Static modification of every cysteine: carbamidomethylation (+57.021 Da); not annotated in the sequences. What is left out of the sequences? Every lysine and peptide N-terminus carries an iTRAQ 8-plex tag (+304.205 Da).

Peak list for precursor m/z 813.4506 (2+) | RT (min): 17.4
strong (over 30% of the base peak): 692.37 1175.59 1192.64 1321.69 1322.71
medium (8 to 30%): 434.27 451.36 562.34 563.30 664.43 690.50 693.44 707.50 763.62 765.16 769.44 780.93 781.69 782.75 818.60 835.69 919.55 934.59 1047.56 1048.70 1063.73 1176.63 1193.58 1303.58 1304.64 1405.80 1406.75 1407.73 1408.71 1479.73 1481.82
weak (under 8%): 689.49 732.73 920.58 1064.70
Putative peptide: EEEVQQQK
Est. probability: 99%
Alternative assignments: nothing close
Precursor error: -0.9 ppm | Bond coverage: 6 of 7 | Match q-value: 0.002 | Residues the ladder does not order: V4-Q5
Assigned peaks: y1 +K 451.36 | y3 +QQ 707.50 | y5 +VQ 934.59 | y6 +E 1063.73 | y7 +E 1192.64 | b1 +E 434.27 | b2 +E 563.30 | b3 +E 692.37 | b5 +VQ 919.55 | b6 +Q 1047.56 | b7 +Q 1175.59 | y2-17 562.34 | y3-18 689.49 | y3-17 690.50 | a3 664.43 | b3+i 693.44 | b5+i 920.58 | b6+i 1048.70 | y6+i 1064.70 | b7+i 1176.63 | y7+i 1193.58

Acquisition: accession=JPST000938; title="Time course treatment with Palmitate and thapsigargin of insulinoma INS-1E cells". Sample from Rattus rattus. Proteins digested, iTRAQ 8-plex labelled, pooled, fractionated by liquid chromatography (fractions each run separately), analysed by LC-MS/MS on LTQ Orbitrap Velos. Sample conditions: material: INS-1E insulinoma cells; strain: INS-1E. The proteins had been digested by trypsin. The peptide ions were fragmented by CID; the mass spectrometer was LTQ Orbitrap Velos. Fragment masses are of low resolution, good to about 0.5 m/z.